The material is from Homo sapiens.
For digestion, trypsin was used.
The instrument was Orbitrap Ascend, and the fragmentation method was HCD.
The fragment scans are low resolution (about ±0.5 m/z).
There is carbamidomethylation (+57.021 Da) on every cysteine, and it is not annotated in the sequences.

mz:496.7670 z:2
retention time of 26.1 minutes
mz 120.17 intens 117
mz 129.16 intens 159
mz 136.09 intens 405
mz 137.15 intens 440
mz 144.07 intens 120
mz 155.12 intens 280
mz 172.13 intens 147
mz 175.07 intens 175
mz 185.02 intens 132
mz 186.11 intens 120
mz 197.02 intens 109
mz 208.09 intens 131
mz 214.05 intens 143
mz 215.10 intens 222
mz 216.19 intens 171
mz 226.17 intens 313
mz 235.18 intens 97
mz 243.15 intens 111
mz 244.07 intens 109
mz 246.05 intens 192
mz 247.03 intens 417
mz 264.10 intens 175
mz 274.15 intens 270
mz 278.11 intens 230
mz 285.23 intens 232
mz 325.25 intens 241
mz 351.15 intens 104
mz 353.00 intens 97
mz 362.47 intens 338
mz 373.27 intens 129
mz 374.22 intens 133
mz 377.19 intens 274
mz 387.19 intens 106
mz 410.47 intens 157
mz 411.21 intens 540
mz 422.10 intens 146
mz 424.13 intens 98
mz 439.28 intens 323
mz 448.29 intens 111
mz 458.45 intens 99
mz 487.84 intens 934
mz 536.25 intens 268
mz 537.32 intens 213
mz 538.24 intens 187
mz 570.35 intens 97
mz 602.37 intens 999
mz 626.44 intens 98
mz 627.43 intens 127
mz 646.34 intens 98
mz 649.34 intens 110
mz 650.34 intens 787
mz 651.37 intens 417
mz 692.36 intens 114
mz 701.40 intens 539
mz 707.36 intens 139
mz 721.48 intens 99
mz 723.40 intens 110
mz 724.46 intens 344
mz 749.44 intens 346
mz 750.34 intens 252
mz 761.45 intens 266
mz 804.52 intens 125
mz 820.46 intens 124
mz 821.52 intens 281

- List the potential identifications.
  QYVYNVAK(+8)
Assignment confidence: very strong

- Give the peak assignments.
  155.12 -> y1+, 226.17 -> y2+, 325.25 -> y3+, 439.28 -> y4+, 602.37 -> y5+, 701.40 -> y6+, 137.15 -> y1-H2O+, 274.15 -> b2-H2O+, 373.27 -> b3-H2O+, 374.22 -> b3-NH3+, 536.25 -> b4-H2O+, 650.34 -> b5-H2O+, 820.46 -> b7-H2O+, 264.10 -> a2+, 487.84 -> prec-H2O++, 136.09 -> imm. Y, 651.37 -> b5-H2O+ isotope

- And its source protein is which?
  Isovaleryl-CoA dehydrogenase, mitochondrial (IVD, P26440), residues 341 to 348.